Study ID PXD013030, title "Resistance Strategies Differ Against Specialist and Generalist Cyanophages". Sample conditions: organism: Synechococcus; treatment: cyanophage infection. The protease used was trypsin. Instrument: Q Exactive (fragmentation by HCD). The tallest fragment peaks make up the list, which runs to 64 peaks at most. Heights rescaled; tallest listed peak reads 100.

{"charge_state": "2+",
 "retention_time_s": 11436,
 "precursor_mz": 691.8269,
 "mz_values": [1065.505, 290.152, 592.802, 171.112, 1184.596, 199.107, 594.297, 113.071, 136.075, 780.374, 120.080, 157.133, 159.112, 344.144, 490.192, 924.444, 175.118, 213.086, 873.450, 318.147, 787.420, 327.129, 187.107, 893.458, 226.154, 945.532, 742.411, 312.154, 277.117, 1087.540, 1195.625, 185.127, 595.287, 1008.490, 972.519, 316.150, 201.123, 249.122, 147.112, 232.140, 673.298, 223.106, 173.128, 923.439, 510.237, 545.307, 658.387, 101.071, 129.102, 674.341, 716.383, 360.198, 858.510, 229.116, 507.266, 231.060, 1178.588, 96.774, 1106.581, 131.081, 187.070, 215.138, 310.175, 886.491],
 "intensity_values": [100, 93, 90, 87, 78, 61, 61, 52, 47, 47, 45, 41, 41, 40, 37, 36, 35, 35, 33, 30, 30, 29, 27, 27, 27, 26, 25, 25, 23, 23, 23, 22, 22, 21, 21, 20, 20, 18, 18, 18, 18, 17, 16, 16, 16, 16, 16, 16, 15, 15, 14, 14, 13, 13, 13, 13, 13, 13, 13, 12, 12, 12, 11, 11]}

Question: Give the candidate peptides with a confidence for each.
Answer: [+57.0215]-M[+15.9949]LGDLWSFQGR
Confidence: high, 90%

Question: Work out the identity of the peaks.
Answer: 101.071 (Q immonium), 120.080 (F immonium), 175.118 (y1), 232.140 (y2), 290.152 (a2), 318.147 (b2), 360.198 (y3), 490.192 (b4), 507.266 (y4), 594.297 (y5), 780.374 (y6), 893.458 (y7), 1008.490 (y8), 1065.505 (y9), 1178.588 (y10)

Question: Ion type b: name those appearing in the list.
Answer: b2 and b4.

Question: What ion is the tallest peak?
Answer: The signal at m/z 1065.505 is annotated y9: the last 9 residues (GDLWSFQGR), charge 1+.